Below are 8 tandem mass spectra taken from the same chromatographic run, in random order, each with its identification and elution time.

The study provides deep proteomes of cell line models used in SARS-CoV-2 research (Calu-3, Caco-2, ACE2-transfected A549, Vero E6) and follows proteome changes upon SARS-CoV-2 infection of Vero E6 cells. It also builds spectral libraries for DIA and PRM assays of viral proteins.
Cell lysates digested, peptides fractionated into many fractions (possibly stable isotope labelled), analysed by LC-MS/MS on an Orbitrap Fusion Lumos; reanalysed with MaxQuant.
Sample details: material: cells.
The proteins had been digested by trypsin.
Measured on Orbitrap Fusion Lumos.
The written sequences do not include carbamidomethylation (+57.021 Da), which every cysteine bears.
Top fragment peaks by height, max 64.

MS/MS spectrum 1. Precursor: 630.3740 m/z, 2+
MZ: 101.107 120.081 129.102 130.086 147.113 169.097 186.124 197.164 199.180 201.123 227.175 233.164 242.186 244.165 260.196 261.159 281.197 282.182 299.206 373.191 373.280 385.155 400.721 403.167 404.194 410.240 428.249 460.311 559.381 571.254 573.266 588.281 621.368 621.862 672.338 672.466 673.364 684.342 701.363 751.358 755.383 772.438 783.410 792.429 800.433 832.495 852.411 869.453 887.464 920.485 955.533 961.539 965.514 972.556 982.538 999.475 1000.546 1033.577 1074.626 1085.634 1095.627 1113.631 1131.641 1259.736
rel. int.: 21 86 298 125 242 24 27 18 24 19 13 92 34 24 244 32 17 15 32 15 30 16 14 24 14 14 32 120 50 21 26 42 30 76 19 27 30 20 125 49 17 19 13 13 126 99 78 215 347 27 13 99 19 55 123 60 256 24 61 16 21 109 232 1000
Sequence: KGLECLVSILK
Reliability: 99%
Peaks accounted for:
101.107 → a1
129.102 → y1-H2O
130.086 → y1-NH3
147.113 → y1
169.097 → b2-NH3
186.124 → b2
199.180 → int(IL-CO)
201.123 → int(SI)
227.175 → int(IL)
242.186 → y2-H2O
260.196 → y2
281.197 → b3-H2O
282.182 → b3-NH3
299.206 → b3
373.191 → int(CLV)
373.280 → y3
385.155 → int(LEC-H2O)
400.721 → b7 2+
403.167 → int(LEC)
410.240 → b4-H2O
428.249 → b4
460.311 → y4
559.381 → y5
571.254 → b5-NH3
588.281 → b5
621.368 → parent-H2O 2+
621.862 → parent-NH3 2+
672.466 → y6
684.342 → b6-NH3
701.363 → b6
772.438 → a7
783.410 → b7-NH3
800.433 → b7
832.495 → y7
869.453 → b8-H2O
887.464 → b8
961.539 → y8
972.556 → a9
982.538 → b9-H2O
1000.546 → b9
1074.626 → y9
1085.634 → a10
1095.627 → b10-H2O
1113.631 → b10
1131.641 → y10
1259.736 → parent
tR = 11.7 min

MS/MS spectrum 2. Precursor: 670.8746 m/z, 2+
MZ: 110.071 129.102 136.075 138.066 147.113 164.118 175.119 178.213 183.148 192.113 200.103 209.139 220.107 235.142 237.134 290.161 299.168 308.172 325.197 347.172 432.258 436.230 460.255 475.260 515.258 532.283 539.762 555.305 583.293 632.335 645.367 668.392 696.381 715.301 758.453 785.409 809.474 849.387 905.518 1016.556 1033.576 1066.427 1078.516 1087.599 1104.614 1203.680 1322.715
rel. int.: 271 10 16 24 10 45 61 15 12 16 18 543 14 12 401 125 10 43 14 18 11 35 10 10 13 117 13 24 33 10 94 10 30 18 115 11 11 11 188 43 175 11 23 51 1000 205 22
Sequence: HVAQFLIGTAQR
Reliability: 99%
Peaks accounted for:
110.071 → H immonium
175.119 → y1
200.103 → int(AQ)
209.139 → a2
237.134 → b2
290.161 → b3-H2O
299.168 → int(VAQ)
308.172 → b3
347.172 → int(AQF)
436.230 → b4
460.255 → int(AQFL)
475.260 → y4
515.258 → y5-NH3
532.283 → y5
555.305 → a5
583.293 → b5
645.367 → y6
696.381 → b6
758.453 → y7
905.518 → y8
1016.556 → y9-NH3
1033.576 → y9
1104.614 → y10
1203.680 → y11
tR = 8.2 min

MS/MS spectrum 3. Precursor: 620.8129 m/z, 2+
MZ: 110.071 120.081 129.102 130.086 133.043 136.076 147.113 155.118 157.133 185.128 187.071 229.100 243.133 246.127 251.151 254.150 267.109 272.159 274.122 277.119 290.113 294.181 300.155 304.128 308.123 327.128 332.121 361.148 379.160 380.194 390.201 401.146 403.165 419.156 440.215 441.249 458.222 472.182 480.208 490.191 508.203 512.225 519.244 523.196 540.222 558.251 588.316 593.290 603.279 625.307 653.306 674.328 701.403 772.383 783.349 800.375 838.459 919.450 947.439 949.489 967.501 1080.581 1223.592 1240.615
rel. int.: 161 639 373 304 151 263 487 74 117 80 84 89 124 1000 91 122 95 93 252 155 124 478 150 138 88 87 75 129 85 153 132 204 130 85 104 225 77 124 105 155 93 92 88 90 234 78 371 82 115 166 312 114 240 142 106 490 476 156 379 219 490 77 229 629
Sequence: CLEHLFFFK
Reliability: 99%
Peaks accounted for:
110.071 → H immonium
120.081 → F immonium
129.102 → y1-H2O
130.086 → y1-NH3
133.043 → a1
147.113 → y1
243.133 → int(LE)
246.127 → a2
251.151 → int(HL)
267.109 → int(EH)
274.122 → b2
294.181 → y2
380.194 → int(LEH)
403.165 → b3
441.249 → y3
512.225 → a4
540.222 → b4
588.316 → y4
625.307 → a5
653.306 → b5
701.403 → y5
772.383 → a6
800.375 → b6
838.459 → y6
919.450 → a7
947.439 → b7
949.489 → y7-H2O
967.501 → y7
1080.581 → y8
1240.615 → parent
tR = 12.2 min

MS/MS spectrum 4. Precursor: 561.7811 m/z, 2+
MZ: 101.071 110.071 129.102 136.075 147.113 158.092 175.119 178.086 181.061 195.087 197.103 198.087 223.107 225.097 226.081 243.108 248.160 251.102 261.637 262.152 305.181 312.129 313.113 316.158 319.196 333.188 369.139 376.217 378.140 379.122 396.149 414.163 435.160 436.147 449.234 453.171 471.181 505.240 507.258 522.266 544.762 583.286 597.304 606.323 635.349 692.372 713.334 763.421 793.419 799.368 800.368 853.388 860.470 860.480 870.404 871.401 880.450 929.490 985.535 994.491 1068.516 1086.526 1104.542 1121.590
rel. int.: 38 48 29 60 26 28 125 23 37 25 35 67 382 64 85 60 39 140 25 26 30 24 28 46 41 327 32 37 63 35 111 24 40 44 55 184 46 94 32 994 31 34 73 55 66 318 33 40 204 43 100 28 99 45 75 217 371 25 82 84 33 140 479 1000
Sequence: QNSTGIPYSR
Reliability: 99%
Peaks accounted for:
101.071 → a1
136.075 → Y immonium
158.092 → y1-NH3
175.119 → y1
225.097 → b2-H2O
226.081 → b2-NH3
243.108 → b2
262.152 → y2
312.129 → b3-H2O
313.113 → b3-NH3
414.163 → b4-NH3
471.181 → b5-NH3
505.240 → y4-NH3
522.266 → y4
583.286 → b6-H2O
635.349 → y5
692.372 → y6
793.419 → y7
880.450 → y8
994.491 → y9
tR = 5.6 min

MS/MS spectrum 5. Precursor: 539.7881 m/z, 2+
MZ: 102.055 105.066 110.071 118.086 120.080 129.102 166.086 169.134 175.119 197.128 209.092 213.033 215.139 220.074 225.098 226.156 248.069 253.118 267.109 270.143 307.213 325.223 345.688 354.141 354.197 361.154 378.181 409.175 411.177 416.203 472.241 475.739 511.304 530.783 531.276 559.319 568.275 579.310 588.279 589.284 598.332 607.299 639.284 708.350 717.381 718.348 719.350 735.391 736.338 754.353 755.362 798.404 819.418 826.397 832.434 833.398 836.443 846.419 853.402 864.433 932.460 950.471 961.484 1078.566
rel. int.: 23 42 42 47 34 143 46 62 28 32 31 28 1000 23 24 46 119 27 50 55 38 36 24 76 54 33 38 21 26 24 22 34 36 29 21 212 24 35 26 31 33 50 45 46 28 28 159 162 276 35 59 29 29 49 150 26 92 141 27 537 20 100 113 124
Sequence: KPVWSHEPV
Reliability: 99%
Peaks accounted for:
102.055 → E immonium
110.071 → H immonium
118.086 → y1
197.128 → y2-H2O
215.139 → y2
225.098 → int(SH)
226.156 → b2
267.109 → int(HE)
307.213 → b3-H2O
325.223 → b3
354.141 → int(SHE)
411.177 → int(WSH)
472.241 → b8-H2O 2+
475.739 → y8 2+
511.304 → b4
530.783 → parent-H2O 2+
531.276 → parent-NH3 2+
568.275 → y5
598.332 → b5
607.299 → int(PVWSH)
717.381 → b6-H2O
735.391 → b6
736.338 → y6-H2O
754.353 → y6
836.443 → a7
846.419 → b7-H2O
864.433 → b7
932.460 → y8-H2O
950.471 → y8
961.484 → b8
1078.566 → parent
tR = 5.4 min

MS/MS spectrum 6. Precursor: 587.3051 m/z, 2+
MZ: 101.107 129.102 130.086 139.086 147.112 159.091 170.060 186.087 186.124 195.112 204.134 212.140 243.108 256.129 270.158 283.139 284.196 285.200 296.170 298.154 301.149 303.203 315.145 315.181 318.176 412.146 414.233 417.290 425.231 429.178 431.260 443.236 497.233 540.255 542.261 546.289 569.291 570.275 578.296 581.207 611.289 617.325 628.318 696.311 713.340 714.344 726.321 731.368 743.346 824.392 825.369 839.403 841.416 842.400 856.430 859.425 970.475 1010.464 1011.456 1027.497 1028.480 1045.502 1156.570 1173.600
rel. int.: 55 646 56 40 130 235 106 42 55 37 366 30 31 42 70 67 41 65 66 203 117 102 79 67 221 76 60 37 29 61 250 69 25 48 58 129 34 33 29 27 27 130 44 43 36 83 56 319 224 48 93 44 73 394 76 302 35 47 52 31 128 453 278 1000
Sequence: KWQNADLNGK
Reliability: 99%
Peaks accounted for:
101.107 → a1
129.102 → y1-H2O
130.086 → y1-NH3
147.112 → y1
159.091 → W immonium
186.087 → int(NA)
186.124 → y2-H2O
204.134 → y2
243.108 → int(QN)
298.154 → b2-NH3
301.149 → y3-NH3
315.145 → int(WQ)
315.181 → b2
318.176 → y3
414.233 → y4-NH3
425.231 → b3-H2O
431.260 → y4
443.236 → b3
540.255 → b4-NH3
546.289 → y5
578.296 → parent-H2O 2+
611.289 → b5-NH3
617.325 → y6
628.318 → b5
714.344 → y7-NH3
726.321 → b6-NH3
731.368 → y7
743.346 → b6
839.403 → b7-NH3
841.416 → y8-H2O
842.400 → y8-NH3
856.430 → b7
859.425 → y8
970.475 → b8
1010.464 → b9-NH3
1027.497 → b9
1028.480 → y9-NH3
1045.502 → y9
1173.600 → parent
tR = 3.7 min

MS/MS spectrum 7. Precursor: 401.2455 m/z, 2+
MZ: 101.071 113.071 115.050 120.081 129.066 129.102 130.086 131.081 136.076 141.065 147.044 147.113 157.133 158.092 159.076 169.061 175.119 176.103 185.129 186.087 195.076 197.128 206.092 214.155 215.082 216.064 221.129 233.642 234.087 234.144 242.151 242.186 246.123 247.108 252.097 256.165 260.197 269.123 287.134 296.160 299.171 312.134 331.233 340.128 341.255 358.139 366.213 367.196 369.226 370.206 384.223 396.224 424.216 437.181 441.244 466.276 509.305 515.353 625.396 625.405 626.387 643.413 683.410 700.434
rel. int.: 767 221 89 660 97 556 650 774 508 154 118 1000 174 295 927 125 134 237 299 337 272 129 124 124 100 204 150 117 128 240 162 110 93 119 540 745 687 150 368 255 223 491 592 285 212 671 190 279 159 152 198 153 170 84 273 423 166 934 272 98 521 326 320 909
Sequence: TGQLAAIK
Reliability: 99%
Peaks accounted for:
101.071 → Q immonium
129.102 → y1-H2O
130.086 → y1-NH3
131.081 → a2
141.065 → b2-H2O
147.113 → y1
159.076 → b2
242.186 → y2-H2O
256.165 → int(LAA)
260.197 → y2
269.123 → b3-H2O
287.134 → b3
299.171 → int(GQL)
331.233 → y3
370.206 → int(GQLA)
384.223 → int(QLAA)
515.353 → y5
626.387 → y6-NH3
643.413 → y6
683.410 → y7-NH3
700.434 → y7
tR = 5.0 min

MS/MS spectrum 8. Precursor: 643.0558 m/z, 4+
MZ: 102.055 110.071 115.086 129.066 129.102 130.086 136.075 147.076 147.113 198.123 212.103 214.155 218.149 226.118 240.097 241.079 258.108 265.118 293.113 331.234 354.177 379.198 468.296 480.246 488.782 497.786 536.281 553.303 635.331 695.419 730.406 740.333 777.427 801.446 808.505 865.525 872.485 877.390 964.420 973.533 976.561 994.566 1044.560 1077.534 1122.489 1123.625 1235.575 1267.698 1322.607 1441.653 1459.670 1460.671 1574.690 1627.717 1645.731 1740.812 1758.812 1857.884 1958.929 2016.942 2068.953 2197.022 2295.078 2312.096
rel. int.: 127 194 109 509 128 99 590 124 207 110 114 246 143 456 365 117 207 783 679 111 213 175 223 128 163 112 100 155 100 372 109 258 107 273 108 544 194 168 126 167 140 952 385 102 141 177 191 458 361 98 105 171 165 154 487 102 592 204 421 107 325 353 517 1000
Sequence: EQPQQTVIADHSLSASHMETTMK
Reliability: 99%
Peaks accounted for:
102.055 → a1
110.071 → H immonium
129.102 → y1-H2O
130.086 → y1-NH3
147.113 → y1
198.123 → int(QP-CO)
226.118 → int(QP)
240.097 → b2-H2O
241.079 → b2-NH3
258.108 → b2
354.177 → int(QPQ)
379.198 → y3
480.246 → y4
740.333 → y6
877.390 → y7
964.420 → y8
1122.489 → y10
1235.575 → y11
1322.607 → y12
1441.653 → y13-H2O
1459.670 → y13
1460.671 → y13 M+1
1574.690 → y14
1627.717 → y15-H2O
1645.731 → y15
1740.812 → y16-H2O
1758.812 → y16
1857.884 → y17
1958.929 → y18
2197.022 → y20-H2O
2295.078 → y21-NH3
2312.096 → y21
tR = 7.7 min